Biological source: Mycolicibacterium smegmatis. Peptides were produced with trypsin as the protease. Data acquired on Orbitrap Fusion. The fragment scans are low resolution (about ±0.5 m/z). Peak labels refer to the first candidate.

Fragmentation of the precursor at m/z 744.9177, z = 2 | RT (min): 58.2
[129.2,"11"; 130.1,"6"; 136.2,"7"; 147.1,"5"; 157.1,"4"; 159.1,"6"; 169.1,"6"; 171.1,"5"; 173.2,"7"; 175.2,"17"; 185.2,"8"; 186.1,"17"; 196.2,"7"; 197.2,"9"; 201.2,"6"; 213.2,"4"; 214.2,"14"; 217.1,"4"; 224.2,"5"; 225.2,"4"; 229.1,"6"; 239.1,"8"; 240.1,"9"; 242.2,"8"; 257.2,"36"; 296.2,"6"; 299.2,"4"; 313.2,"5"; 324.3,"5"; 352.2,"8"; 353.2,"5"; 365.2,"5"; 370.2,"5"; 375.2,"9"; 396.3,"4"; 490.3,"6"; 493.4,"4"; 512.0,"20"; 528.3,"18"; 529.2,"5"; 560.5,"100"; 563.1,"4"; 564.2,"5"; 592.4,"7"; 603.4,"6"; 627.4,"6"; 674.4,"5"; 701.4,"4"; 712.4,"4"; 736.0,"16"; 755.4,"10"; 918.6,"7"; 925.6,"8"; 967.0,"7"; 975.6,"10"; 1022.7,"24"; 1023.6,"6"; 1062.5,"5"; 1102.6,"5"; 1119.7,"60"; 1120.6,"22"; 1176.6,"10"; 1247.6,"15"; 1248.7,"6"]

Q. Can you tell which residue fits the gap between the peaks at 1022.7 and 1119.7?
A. Between the peaks lies a gap of 97.0, matching proline (P), for which the residue mass is 97.1.

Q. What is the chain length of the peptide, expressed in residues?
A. Residues: 15.

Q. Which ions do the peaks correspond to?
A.
* 175.2 = y1
* 528.3 = y5
* 627.4 = y6
* 755.4 = y7
* 925.6 = y9
* 1022.7 = y10
* 512.0 = y10(2+)
* 1119.7 = y11
* 560.5 = y11(2+)
* 186.1 = b2
* 257.2 = b3
* 370.2 = b4
* 564.2 = b6
* 157.1 = y1-H2O
* 1102.6 = y11-NH3
* 169.1 = b2-NH3
* 239.1 = b3-H2O
* 240.1 = b3-NH3
* 352.2 = b4-H2O
* 603.4 = b7-H2O
* 229.1 = a3
* 736.0 = p-H2O(2+)
* 529.2 = y5 isotope
* 1023.6 = y10 isotope
* 1120.6 = y11 isotope

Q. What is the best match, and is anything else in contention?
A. QGALPPGIQVPGAQR
Confidence: 99%